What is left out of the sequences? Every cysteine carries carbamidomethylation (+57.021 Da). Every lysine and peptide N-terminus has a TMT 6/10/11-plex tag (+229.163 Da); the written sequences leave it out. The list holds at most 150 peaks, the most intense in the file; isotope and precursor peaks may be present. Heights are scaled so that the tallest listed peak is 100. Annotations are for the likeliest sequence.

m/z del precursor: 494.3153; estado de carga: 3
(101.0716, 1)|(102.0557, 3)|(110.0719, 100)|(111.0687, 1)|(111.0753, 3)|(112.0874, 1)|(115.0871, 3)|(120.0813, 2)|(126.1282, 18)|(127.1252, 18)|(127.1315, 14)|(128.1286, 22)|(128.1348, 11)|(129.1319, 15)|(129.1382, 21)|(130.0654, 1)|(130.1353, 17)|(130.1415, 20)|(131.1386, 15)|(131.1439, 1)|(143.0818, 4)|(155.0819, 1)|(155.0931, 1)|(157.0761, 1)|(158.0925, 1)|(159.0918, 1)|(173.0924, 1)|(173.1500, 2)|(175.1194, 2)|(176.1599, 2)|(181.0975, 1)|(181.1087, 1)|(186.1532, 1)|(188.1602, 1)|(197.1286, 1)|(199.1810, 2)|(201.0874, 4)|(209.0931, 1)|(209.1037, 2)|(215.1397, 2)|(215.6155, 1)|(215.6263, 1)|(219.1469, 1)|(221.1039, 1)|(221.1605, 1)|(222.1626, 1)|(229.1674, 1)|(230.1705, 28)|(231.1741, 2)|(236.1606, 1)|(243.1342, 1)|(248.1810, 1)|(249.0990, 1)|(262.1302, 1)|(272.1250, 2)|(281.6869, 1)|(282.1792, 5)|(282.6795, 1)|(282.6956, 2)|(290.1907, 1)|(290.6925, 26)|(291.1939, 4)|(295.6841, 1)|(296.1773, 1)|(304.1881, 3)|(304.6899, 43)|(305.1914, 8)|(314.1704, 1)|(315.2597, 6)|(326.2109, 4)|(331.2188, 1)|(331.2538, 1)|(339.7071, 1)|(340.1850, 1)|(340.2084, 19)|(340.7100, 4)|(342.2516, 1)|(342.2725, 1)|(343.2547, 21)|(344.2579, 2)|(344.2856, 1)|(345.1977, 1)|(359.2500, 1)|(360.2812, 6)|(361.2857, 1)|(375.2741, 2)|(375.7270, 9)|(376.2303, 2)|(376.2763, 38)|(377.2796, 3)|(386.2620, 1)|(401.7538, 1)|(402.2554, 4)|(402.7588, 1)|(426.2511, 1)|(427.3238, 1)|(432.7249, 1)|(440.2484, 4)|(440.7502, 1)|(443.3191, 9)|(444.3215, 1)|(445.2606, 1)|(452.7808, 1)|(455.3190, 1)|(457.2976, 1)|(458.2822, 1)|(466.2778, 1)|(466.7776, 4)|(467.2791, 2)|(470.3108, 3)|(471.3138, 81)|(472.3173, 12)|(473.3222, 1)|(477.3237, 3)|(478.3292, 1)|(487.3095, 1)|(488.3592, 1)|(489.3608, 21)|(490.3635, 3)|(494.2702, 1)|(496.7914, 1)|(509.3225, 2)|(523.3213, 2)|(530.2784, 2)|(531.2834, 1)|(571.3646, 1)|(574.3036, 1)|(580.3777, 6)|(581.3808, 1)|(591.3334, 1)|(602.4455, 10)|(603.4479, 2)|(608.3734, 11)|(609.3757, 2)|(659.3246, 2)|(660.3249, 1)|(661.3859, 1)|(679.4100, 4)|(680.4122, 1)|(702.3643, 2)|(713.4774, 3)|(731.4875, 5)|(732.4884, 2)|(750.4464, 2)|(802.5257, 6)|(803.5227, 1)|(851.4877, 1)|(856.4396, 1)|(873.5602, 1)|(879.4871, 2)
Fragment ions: 376.2763 y1 +K | 489.3608 y2 +I | 602.4455 y3 +L | 731.4875 y4 +E | 802.5257 y5 +A | 873.5602 y6 +A | 343.2547 b1 +L | 471.3138 b2 +Q | 608.3734 b3 +H | 304.6899 b3²⁺ | 679.4100 b4 +A | 340.2084 b4²⁺ | 750.4464 b5 +A | 375.7270 b5²⁺ | 879.4871 b6 +E | 440.2484 b6²⁺ | 496.7914 b7²⁺ +L | 359.2500 y1-NH3 | 713.4774 y4-H2O | 295.6841 b3-H2O²⁺ | 296.1773 b3-NH3²⁺ | 315.2597 a1 | 443.3191 a2 | 580.3777 a3 | 115.0871 internal AA-CO | 143.0818 internal AA | 173.0924 internal AE-CO | 181.1087 internal HA-CO | 201.0874 internal AE | 209.1037 internal HA | 215.1397 internal EL-CO | 243.1342 internal EL | 272.1250 internal AAE | 314.1704 internal AEL | 101.0716 Q immonium | 102.0557 E immonium | 110.0719 H immonium | 230.1705 cleaved tag | 126.1282 reporter ion | 127.1252 reporter ion | 127.1315 reporter ion | 128.1286 reporter ion | 128.1348 reporter ion | 129.1319 reporter ion | 129.1382 reporter ion | 130.1353 reporter ion | 130.1415 reporter ion | 131.1386 reporter ion | 131.1439 reporter ion | 111.0753 H immonium isotope | 231.1741 cleaved tag isotope | 305.1914 b3²⁺ isotope | 340.7100 b4²⁺ isotope | 344.2579 b1 isotope | 376.2303 b5²⁺ isotope | 377.2796 y1 isotope | 440.7502 b6²⁺ isotope | 444.3215 a2 isotope | 472.3173 b2 isotope | 473.3222 b2 2nd isotope | 490.3635 y2 isotope | 581.3808 a3 isotope | 603.4479 y3 isotope | 609.3757 b3 isotope | 680.4122 b4 isotope | 732.4884 y4 isotope | 803.5227 y5 isotope
Interpretation: LQHAAELIK
How sure: 0.99
Mods: only the fixed ones | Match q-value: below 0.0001 | Source protein: Programmed cell death 6-interacting protein (Pdcd6ip, Q9WU78) | Residues: 277-285

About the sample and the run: Material from Mus musculus was analysed. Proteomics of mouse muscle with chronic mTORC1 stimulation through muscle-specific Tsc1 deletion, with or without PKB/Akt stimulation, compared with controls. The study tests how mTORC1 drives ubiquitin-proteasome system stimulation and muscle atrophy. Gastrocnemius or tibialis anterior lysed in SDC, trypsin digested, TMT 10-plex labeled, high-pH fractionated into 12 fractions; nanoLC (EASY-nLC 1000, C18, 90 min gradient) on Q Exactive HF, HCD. Conditions of this sample: material: skeletal muscle. Enzyme: trypsin. The measurements were made on Q Exactive HF.